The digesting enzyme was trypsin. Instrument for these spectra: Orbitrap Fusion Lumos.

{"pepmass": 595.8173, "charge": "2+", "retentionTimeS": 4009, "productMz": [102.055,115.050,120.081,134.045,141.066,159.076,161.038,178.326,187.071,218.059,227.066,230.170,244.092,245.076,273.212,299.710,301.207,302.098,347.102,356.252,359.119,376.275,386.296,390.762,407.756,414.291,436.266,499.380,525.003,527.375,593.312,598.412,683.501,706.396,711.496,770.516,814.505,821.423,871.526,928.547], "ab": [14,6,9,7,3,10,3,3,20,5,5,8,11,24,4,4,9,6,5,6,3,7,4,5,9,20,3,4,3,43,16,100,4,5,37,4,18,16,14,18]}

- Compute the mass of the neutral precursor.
  Result 1189.620 Da; calc: (m/z − 1.00728) × 2.

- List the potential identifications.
  1) (+229.16)-ALLALCGGED (0.99)

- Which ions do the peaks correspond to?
  b4 (598.412); b3 (527.375); b5 (711.496); y2-H2O (245.076); int. GE (187.071); b2 (414.291); b8 (928.547); b6 (814.505); imm. E (102.055); b7 (871.526); int. GGE (244.092); int. GE-CO (159.076); b1 (301.207); intact tag (230.170); y1 (134.045); int. GG (115.050); y3-H2O (302.098); int. CGGE (347.102); int. CGG (218.059); a5 (683.501); a1 (273.212); a3 (499.380); a2 (386.296); int. CG (161.038); y4-H2O (359.119)

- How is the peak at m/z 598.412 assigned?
  m/z 598.412 is labelled b4, which refers to the first 4 residues (ALLA), charge 1+.